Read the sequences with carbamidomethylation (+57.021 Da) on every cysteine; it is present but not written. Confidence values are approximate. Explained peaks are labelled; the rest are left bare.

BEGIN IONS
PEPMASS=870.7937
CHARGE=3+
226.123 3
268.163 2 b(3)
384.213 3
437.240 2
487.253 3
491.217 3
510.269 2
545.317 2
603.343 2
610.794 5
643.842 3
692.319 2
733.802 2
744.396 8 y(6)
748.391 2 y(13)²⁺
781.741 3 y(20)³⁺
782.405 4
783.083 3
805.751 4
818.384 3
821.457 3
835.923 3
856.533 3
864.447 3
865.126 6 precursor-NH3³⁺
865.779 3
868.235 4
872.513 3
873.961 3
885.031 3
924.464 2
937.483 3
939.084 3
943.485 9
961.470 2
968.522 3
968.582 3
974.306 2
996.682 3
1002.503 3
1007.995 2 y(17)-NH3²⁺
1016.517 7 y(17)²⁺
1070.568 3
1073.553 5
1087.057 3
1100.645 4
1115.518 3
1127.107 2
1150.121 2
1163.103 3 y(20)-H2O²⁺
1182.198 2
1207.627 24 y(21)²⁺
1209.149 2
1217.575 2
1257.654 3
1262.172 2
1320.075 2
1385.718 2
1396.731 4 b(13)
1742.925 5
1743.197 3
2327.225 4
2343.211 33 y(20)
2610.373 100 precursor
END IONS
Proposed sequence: PVAPTLFLEFHGSQQTLAEQLQR, 75%
Neutral mass: 2609.359 Da

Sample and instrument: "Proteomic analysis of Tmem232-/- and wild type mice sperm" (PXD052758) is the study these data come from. The material is from Mus musculus. Conditions of this sample: material: sperm from caudal epididymis; time: 8 weeks old; multiplexed genotypes: Tmem232 knockout and wild type. Protease: trypsin. Acquired on timsTOF Pro. Where isotope peaks gave a fragment's charge, it was converted to its singly charged m/z.